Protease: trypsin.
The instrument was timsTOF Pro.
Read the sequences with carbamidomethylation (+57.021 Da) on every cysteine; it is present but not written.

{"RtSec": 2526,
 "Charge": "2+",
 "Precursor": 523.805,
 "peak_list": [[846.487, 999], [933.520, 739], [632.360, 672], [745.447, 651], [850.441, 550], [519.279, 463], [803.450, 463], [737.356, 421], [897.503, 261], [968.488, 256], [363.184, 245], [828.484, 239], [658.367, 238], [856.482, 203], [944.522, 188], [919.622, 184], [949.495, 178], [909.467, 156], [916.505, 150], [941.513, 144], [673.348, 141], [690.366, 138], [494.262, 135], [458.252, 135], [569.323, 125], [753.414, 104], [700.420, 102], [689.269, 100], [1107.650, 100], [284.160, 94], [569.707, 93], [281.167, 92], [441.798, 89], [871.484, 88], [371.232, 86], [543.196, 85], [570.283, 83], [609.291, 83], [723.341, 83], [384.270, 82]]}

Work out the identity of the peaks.
363.184,y3
519.279,y5
632.360,y6
745.447,y7
846.487,y8
933.520,y9
828.484,y8-H2O
916.505,y9-NH3
458.252,y9-H2O 2+
284.160,b3-H2O

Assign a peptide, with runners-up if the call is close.
1) LSTLLGVSEK (confident, 99%)

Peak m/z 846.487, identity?
Identity of m/z 846.487: y8 - the last 8 residues (TLLGVSEK), charge 1+.